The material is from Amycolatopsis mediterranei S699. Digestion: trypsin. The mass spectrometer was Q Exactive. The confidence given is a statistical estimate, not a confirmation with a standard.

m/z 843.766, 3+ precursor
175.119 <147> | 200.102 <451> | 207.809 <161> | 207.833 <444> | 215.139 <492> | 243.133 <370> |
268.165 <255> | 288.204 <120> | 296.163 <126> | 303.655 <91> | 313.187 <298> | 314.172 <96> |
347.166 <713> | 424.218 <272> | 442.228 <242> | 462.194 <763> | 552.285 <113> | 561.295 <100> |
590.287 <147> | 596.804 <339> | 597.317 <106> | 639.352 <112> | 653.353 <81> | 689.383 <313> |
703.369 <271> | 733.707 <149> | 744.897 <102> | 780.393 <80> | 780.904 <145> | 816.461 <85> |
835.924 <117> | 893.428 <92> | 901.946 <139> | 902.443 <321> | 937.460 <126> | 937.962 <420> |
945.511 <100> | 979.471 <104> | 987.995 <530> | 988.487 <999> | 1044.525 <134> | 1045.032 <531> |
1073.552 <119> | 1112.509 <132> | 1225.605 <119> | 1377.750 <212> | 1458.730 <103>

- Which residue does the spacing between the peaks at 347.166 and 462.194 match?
  With a residue mass of 115.027, aspartate (D) matches the gap of 115.028.

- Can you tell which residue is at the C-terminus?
  The residue is arginine (R).

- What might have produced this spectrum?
  ELAQITADQTGQTVEQIIKDGDR [near certain]

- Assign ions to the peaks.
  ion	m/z
y1	175.119
int AQ	200.102
a2	215.139
b2	243.133
b3-H2O	296.163
int LAQ	313.187
b3	314.172
y3	347.166
b4-H2O	424.218
b4	442.228
y4	462.194
y5	590.287
y6	703.369
y14++	780.393
y7	816.461
y15-NH3++	835.924
y16-NH3++	893.428
y16++	901.946
y17++	937.460
y18-NH3++	979.471
y18++	987.995
y19++	1044.525
y9	1073.552
y13	1458.730